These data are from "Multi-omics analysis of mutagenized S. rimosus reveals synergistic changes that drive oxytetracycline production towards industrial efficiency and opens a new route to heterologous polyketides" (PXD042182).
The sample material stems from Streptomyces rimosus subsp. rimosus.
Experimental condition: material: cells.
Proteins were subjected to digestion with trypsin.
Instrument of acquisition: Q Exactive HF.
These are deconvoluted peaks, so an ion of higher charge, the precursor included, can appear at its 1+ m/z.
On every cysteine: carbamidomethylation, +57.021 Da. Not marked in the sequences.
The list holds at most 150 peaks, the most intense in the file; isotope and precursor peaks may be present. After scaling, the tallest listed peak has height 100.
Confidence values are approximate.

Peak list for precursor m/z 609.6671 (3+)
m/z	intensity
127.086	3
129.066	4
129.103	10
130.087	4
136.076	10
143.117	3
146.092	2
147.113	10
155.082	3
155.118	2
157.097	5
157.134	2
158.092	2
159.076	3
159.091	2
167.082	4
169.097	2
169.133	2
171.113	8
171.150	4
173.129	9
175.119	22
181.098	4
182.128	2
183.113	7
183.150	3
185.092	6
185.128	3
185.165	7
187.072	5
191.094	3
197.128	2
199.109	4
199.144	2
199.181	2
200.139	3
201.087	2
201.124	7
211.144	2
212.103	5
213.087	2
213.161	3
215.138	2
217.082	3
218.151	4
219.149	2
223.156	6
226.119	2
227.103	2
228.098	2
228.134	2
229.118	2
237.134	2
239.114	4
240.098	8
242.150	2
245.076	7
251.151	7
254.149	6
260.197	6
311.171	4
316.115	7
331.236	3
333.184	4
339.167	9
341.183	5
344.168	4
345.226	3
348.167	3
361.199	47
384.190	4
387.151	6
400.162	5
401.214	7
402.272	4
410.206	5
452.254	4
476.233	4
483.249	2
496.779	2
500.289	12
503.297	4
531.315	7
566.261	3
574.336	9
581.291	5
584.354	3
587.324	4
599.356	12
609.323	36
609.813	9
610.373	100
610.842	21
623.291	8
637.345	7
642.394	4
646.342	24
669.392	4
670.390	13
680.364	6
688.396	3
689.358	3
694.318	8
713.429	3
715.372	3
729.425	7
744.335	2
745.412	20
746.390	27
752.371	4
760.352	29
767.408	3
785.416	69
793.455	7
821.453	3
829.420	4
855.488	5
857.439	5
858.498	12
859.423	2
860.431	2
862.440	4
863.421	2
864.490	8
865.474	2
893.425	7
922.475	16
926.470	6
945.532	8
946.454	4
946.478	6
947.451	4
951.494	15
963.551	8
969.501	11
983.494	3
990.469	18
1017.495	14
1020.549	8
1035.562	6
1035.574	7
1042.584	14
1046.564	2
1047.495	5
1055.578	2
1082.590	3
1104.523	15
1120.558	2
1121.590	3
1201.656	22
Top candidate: LRTEVADPSLVDEAALK
Chance of being right: 0.99
Mods: none; Elemental formula: C79H135N21O28; Share of listed intensity explained: 25%; Backbone bonds with an ion: 13 of 16; Source protein: PTS system glucose-specific EIICB component (ptsG2, A0ABY3Z5J3); Position in protein: 28-44; Species: Streptomyces rimosus
Ions assigned:
127.086 b2-17^2
129.103 y1-18
130.087 y1-17
147.113 y1
260.197 y2
316.115 internal DEA
331.236 y3
387.151 internal DEAA
402.272 y4
500.289 b4
531.315 y5
599.356 b5
642.394 a6
646.342 y6
670.390 b6
745.412 y7
767.408 b7-18
785.416 b7
858.498 y8
945.532 y9
951.494 b9-18
969.501 b9
1042.584 y10
1082.590 b10